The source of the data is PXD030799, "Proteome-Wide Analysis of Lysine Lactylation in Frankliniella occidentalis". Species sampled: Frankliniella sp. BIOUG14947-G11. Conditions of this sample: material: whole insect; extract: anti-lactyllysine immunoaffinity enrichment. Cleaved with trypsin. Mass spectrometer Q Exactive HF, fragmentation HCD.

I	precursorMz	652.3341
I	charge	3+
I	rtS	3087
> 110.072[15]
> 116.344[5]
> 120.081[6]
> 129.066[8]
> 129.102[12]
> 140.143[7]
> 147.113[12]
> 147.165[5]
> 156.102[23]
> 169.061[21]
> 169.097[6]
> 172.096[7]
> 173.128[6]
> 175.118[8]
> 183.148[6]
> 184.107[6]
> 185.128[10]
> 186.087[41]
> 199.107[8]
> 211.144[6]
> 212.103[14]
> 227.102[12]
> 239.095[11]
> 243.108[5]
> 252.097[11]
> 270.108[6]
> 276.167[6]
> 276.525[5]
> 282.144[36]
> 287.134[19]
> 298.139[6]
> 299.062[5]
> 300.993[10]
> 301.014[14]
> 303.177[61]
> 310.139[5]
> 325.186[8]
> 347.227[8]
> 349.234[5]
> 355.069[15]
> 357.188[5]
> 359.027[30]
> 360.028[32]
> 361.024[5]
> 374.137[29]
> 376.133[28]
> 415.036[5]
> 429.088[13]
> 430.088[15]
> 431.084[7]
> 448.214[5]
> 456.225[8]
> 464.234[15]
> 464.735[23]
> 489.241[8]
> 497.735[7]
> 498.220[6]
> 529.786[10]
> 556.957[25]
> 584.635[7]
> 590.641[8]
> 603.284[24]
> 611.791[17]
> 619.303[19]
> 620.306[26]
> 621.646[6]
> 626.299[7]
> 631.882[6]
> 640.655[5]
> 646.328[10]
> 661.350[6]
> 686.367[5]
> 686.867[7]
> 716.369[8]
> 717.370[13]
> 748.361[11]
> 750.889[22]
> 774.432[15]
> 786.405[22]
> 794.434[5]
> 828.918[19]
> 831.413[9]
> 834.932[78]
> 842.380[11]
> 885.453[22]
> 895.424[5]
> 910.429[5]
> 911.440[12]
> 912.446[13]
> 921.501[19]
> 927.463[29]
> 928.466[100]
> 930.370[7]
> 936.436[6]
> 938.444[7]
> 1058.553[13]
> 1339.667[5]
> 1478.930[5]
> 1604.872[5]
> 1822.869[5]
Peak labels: 110.07 imm H; 120.08 imm F; 129.10 y1-18; 147.11 y1; 169.06 b2-17; 186.09 b2; 270.11 b3-17; 287.13 b3; 298.14 int PAE; 347.23 y2; 498.22 int PAEAE; 529.79 y8^2+; 556.96 y14^3+; 590.64 y15^3+; 646.33 p-18^3+; 661.35 y5; 686.37 y11^2+; 686.87 y11^2+ M+1; 750.89 y12^2+; 774.43 y6; 786.41 y13^2+; 834.93 y14^2+; 885.45 y15^2+; 921.50 y7; 1058.55 y8
Proposed sequence: GQTPAEAELHFLENAK[+72.0211]K (90%)
Modifications: lactylation on K16
Calculated monoisotopic mass: 1953.9796 Da
Intensity explained: 30%
Backbone bonds with an ion: 11 of 16
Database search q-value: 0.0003
Measured neutral mass: 1953.980 Da